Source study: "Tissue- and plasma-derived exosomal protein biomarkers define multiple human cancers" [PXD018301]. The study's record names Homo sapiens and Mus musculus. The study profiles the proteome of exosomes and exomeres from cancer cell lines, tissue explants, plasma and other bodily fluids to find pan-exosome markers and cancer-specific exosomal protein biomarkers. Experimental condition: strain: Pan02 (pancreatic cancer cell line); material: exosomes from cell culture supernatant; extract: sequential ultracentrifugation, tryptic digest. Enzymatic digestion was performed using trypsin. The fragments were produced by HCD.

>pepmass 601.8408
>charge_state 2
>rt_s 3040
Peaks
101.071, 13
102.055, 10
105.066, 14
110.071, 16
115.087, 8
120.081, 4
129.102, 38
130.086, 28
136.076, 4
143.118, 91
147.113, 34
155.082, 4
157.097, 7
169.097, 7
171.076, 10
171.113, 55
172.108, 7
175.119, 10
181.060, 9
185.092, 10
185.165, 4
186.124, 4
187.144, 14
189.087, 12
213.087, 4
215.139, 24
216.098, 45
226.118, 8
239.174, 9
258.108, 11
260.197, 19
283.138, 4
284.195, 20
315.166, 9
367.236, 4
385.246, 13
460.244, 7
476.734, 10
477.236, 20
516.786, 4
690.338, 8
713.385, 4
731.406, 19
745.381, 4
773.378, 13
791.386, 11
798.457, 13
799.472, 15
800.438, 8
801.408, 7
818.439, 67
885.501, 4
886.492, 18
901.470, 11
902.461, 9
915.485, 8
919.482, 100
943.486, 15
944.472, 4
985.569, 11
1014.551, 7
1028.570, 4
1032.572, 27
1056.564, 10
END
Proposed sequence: GLLTSEGREIK
Posterior probability: 99%
Lower-ranked matches: -
Chemical formula: C51H91N15O18; Calculated mass: 1201.6667 Da; Mass error: +0.3 ppm; Bond coverage: 6 of 10; Observed mass: 1201.667 Da; Residues whose order the peaks leave open: G1-L2, E6-E9
Assigned peaks:
| m/z | ion |
|---|---|
| 147.113 | y1 +K |
| 260.197 | y2 +I |
| 731.406 | y6 |
| 818.439 | y7 +S |
| 919.482 | y8 +T |
| 460.244 | y8++ |
| 1032.572 | y9 +L |
| 516.786 | y9++ |
| 171.113 | b2 +GL |
| 284.195 | b3 +L |
| 385.246 | b4 +T |
| 943.486 | b9 |
| 1056.564 | b10 +I |
| 129.102 | y1-H2O |
| 130.086 | y1-NH3 |
| 713.385 | y6-H2O |
| 800.438 | y7-H2O |
| 801.408 | y7-NH3 |
| 901.470 | y8-H2O |
| 902.461 | y8-NH3 |
| 1014.551 | y9-H2O |
| 367.236 | b4-H2O |
| 143.118 | a2 |
| 915.485 | a9 |
| 1028.570 | a10 |
| 171.076 | TS-H2O internal |
| 187.144 | LT-CO internal |
| 189.087 | TS internal |
| 215.139 | LT internal |
| 102.055 | imm E |